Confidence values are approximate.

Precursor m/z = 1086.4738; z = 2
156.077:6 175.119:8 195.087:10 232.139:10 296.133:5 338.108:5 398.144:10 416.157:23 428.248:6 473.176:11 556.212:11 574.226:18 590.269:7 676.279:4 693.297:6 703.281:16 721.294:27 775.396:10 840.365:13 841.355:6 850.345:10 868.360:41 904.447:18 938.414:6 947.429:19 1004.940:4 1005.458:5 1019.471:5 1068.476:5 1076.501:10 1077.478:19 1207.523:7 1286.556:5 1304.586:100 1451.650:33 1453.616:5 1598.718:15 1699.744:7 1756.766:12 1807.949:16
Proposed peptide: YDHGTFFPMGDEGASSQIGR (very high)
Molecular formula: C94H134N26O32S
Precursor error: -2.2 ppm
Cleavages seen: 15 of 19
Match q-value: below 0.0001
Protein match: Protein deacetylase HDAC6 (HDAC6, Q9UBN7)
Matched peaks: 175.119 y1, 195.087 HG internal, 232.139 y2, 296.133 HGT internal, 398.144 b3-18, 416.157 b3, 473.176 b4, 556.212 b5-18, 574.226 b5, 693.297 a6, 703.281 b6-18, 721.294 b6, 775.396 y8, 840.365 a7, 850.345 b16^2, 868.360 b7, 904.447 y9, 938.414 y18-18^2, 947.429 y18^2, 1004.940 y19^2, 1019.471 y10, 1076.501 y11, 1077.478 parent-18^2, 1207.523 y12, 1304.586 y13, 1451.650 y14, 1598.718 y15, 1756.766 y17

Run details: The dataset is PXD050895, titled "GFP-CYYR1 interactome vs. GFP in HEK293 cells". Sample organism: Homo sapiens. Sample details: strain: HEK293; material: cell lysate; extract: GFP-Trap affinity pull-down. Enzyme used for proteolysis: trypsin. Instrument: Q Exactive HF-X (fragmentation by HCD).